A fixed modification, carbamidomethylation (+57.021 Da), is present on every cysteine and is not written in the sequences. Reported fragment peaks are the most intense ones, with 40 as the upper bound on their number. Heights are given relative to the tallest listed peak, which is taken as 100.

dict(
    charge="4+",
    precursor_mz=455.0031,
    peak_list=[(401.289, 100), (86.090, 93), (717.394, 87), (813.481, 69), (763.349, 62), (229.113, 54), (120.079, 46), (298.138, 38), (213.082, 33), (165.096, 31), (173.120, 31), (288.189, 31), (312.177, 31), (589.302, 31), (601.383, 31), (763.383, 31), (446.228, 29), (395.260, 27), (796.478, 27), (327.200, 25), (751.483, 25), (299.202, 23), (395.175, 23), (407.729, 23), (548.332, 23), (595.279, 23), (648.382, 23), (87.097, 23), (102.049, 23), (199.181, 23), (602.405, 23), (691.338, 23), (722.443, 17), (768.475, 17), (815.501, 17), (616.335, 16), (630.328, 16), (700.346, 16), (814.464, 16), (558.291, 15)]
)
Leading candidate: LDSVIEFSIPDSLLIR
How sure: 60%
Other contenders: other, 40%
Precursor neutral mass: 1815.983 Da
Fragment matches:
401.289 y_3
813.481 y_7
298.138 b_3-H2O
120.079 immonium F

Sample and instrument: Species sampled: Homo sapiens. One-shot shotgun proteome profiling of a human induced pluripotent stem cell line without prefractionation, using a long monolithic silica C18 capillary column and a long gradient. Measurements were made in triplicate to build a customised protein database. Tryptic digest of 4 µg cell lysate injected directly onto a 2 m, 100 µm i.d. monolithic silica C18 capillary column; 8 h gradient at 500 nL/min; TripleTOF 5600. The sample: strain: 201B7 induced pluripotent stem cell line (passage 32); material: cell lysate tryptic digest. Proteins were proteolysed with trypsin. Spectrometer: TripleTOF 5600.